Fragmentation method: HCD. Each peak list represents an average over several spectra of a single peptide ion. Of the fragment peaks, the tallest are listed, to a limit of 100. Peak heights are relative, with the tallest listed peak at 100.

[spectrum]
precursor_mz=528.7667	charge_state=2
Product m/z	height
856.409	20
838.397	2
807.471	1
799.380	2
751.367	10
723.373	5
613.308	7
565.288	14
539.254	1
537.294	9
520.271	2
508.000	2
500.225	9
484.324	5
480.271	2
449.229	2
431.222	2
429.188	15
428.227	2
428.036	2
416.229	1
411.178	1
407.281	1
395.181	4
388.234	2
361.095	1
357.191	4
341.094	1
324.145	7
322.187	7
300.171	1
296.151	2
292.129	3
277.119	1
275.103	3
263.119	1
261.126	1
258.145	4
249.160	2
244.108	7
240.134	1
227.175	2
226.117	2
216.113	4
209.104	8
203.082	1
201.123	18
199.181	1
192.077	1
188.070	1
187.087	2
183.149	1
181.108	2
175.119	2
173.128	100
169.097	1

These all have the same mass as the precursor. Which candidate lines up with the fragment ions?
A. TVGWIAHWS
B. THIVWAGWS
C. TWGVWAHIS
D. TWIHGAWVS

It's A: TVGWIAHWS. Ion types: b and y; matched: 7 for A, 1 for B, 2 for C and 0 for D.

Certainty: 99%
Fragment ions: 292.129 is y2, 429.188 is y3, 500.225 is y4, 613.308 is y5, 856.409 is y7, 201.123 is b2, 258.145 is b3, 411.178 is y3-H2O, 838.397 is y7-H2O, 240.134 is b3-H2O, 173.128 is a2, 181.108 is internal AH-CO, 209.104 is internal AH, 216.113 is internal GW-CO, 244.108 is internal GW, 296.151 is internal HW-CO, 300.171 is internal WI, 322.187 is internal IAH, 324.145 is internal HW, 357.191 is internal GWI, 395.181 is internal AHW, 428.227 is internal GWIA